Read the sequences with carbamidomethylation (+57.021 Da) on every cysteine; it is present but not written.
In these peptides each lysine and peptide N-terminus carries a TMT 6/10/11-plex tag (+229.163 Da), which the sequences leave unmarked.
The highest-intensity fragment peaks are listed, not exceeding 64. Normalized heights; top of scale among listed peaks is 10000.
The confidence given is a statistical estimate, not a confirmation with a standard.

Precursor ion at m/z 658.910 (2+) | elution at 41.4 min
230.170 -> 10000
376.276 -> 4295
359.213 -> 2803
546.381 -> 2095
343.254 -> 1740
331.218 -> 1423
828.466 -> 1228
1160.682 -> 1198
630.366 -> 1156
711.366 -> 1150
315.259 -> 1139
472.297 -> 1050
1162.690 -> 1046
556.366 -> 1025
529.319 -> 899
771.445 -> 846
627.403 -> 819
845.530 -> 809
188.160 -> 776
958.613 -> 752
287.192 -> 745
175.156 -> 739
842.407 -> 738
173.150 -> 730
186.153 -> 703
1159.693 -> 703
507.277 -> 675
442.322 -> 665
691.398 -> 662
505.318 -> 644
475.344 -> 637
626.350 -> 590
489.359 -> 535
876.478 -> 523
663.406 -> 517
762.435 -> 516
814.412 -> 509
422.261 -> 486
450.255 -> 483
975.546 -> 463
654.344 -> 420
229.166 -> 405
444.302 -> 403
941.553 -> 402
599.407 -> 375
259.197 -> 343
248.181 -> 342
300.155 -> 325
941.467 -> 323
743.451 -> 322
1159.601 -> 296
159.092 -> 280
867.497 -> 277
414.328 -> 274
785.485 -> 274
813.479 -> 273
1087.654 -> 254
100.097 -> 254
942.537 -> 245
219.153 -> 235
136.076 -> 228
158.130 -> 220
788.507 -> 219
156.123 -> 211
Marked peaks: y_1+ +K (376.28), y_2+ +L (489.36), y_3+ +G (546.38), y_5+ +EI (788.51), y_6+ +G (845.53), y_7+ +L (958.61), b_1+ +E (359.21), b_2+ +L (472.30), b_3+ +G (529.32), b_5+ +EI (771.45), b_6+ +G (828.47), b_7+ +L (941.55), a_1+ (331.22), a_2+ (444.30), a_5+ (743.45), int. LGE (300.16), whole tag (230.17)
Peptide matches:
1. ELGEIGLK	99%
PTMs: only the fixed ones; Elemental formula: C54[13C]8H107N11[15N]2O17; Theoretical neutral mass: 1315.8117 Da; Matched intensity: 51%; Bonds covered: 6 of 7; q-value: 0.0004; Precursor neutral mass: 1315.805 Da
Probable second peptide in the scan: LVNAWEK (2+), giving b_2+ (442.32), y_2+ (505.32), b_3+ (556.37), b_4+ (627.40), y_3+ (691.40), y_4+ (762.44), b_5+ (813.48), y_5+ (876.48), y_6+ (975.55)

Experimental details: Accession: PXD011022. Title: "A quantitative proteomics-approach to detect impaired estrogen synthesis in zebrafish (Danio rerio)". Material from Danio rerio was analysed. Recorded for this sample: material: testis; time: 21 days exposure. Digestion of the proteins employed trypsin. Instrument for these spectra: Q Exactive.